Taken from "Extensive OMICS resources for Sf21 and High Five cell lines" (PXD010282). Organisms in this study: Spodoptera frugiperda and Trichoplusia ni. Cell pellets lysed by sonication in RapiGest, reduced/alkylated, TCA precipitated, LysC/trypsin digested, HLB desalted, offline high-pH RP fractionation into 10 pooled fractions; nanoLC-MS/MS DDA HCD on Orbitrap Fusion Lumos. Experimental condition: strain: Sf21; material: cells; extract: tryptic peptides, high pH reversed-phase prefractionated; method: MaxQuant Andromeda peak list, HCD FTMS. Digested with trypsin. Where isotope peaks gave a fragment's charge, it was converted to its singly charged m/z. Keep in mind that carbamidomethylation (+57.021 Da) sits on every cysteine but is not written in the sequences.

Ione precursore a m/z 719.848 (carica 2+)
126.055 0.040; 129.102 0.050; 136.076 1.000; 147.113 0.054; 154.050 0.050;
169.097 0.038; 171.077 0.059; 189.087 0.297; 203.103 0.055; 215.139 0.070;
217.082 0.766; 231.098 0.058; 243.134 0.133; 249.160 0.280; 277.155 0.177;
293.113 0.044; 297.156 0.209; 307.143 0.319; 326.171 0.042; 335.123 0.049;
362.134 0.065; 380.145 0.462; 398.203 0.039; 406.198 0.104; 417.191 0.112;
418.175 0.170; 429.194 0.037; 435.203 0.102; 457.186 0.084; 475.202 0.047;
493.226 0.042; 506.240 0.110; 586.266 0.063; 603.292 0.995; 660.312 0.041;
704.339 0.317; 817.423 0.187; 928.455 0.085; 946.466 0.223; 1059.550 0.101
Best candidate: SEYLELTPAQCK
Probability: 0.99
PTMs: only the fixed ones
Formula: C62H99N15O22S
Calculated monoisotopic mass: 1437.6810 Da
Explained intensity: 93%
Labelled peaks: y1 (147.113), y2 (307.143), y3 (435.203), y4 (506.240), y5 (603.292), y6 (704.339), y7 (817.423), y8 (946.466), y9 (1059.550), b2 (217.082), b3 (380.145), b4 (493.226), y1-H2O (129.102), y3-H2O (417.191), y3-NH3 (418.175), y5-NH3 (586.266), y8-H2O (928.455), b3-H2O (362.134), a2 (189.087), int PA (169.097), int LT (215.139), int LE (243.134), int YL-CO (249.160), int YL (277.155), int EY (293.113), int PAQ (297.156), int TPAQ (398.203), int EYL (406.198), int PAQC (457.186), Imm-Y (136.076)